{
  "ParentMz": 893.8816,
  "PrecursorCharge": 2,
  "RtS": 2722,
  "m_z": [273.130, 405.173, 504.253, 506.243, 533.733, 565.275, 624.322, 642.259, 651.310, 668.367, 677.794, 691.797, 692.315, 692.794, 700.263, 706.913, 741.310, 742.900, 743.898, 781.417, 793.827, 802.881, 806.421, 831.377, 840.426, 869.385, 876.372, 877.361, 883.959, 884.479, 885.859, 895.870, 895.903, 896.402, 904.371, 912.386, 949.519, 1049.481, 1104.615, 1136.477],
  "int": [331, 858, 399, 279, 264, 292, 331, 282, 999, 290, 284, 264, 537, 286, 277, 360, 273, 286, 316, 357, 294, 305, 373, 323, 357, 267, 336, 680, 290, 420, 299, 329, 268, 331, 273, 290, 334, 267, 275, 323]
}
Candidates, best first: {"FQEVFMEHMSNMEK": "90%"}
Modified residues: none | Theoretical neutral mass: 1785.7524 Da | Mass error: -2.1 ppm | Bond coverage: 4 of 13 | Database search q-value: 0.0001 | Species: Homo sapiens | Precursor neutral mass: 1785.749 Da
Matched peaks: b3 (405.173) | b4 (504.253) | y10++ (642.259) | b5 (651.310) | y11++ (691.797) | y7 (876.372)

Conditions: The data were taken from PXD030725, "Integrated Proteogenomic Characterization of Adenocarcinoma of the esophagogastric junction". The sample analysed here came from Homo sapiens. Sample details: material: esophagogastric junction tissue. Protein digestion was performed with trypsin. Spectra from autoflex.